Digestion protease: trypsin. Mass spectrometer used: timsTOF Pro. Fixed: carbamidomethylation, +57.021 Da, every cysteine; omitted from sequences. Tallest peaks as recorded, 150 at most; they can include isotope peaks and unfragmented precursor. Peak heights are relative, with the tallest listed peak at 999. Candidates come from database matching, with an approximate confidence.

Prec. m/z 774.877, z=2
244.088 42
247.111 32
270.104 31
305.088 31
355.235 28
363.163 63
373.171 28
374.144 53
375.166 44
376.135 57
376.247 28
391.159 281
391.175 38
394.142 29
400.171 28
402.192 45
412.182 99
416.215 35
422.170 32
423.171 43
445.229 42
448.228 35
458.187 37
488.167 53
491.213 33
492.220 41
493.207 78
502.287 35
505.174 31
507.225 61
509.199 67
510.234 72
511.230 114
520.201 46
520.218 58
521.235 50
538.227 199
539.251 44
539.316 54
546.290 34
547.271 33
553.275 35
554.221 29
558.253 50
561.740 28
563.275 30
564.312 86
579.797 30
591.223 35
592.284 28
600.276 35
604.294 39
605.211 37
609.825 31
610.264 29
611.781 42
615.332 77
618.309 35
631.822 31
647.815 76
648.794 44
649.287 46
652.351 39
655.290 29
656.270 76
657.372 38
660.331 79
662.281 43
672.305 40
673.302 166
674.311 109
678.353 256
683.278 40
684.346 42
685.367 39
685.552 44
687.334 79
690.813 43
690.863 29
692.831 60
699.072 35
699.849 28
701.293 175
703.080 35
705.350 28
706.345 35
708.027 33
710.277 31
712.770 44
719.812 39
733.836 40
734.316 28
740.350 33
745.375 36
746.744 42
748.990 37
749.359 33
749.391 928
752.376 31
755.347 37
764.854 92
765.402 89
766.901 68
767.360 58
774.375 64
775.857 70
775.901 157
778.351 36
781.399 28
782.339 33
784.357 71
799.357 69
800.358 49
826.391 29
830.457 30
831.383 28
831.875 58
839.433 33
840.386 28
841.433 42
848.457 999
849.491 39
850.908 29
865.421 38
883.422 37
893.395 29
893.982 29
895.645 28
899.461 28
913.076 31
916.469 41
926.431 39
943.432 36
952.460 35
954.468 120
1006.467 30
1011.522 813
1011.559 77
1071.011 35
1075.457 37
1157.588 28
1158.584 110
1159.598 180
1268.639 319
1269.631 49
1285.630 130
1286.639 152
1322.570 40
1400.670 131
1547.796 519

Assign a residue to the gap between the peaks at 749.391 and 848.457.
The gap is 99.066, which matches valine (V), residue mass 99.068.

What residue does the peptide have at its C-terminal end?
R (arginine).

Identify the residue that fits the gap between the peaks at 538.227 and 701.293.
The gap equals 163.066 and corresponds to tyrosine (Y), which has a residue mass of 163.063.

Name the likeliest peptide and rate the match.
FDQFYVANEFLR, 0.99

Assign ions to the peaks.
y4 564.31; y5 678.35; y6 749.39; y7 848.46; y8 1011.52; y9 1158.58; y9++ 579.80; y10 1286.64; b3 391.16; b4 538.23; b5 701.29; y7-NH3++ 416.22; y10-H2O 1268.64; y11-NH3++ 692.83; b4-H2O 520.22; b5-H2O 683.28; b6-H2O 782.34; a3 363.16; a4 510.23; internal-DQFY 554.22; y10-H2O isotope 1269.63

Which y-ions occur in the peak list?
y4, y5, y6, y7, y8, y9 and y10.

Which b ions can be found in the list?
b3, b4 and b5.

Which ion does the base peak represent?
The peak at m/z 848.457 is y7: the last 7 residues (VANEFLR), charge 1+.

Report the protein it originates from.
Fibrinogen-like 2a (A0A8K9ULL2, Oncorhynchus mykiss), residues 443 to 454 (other genes whose proteins hold it: 3).